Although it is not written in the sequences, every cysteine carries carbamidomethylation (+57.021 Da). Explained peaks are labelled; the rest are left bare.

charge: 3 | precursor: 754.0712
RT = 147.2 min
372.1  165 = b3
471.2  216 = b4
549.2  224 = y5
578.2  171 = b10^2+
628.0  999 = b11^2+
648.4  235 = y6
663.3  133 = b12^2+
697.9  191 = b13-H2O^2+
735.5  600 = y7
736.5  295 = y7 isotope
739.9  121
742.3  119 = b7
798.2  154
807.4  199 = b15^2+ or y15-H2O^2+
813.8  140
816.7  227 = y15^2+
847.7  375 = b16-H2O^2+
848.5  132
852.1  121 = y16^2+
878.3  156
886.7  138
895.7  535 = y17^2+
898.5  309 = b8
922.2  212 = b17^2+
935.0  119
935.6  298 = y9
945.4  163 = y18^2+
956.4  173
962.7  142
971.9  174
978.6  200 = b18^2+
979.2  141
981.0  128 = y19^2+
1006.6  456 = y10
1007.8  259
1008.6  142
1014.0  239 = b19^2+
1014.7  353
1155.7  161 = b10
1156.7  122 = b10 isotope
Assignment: (carb)-EQAVSALREQVASLSVMIASK 80%
Neutral mass: 2259.192 Da

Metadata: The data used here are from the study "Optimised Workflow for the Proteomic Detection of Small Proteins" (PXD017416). The sample material stems from Bacillus subtilis subsp. subtilis str. 168. Sample conditions: strain: 168 trp+; material: cells; extract: Lys-C digest; method: LTQ Orbitrap Elite, CID. Fragmentation | CID. MS2 resolution: low (0.5 m/z tolerance).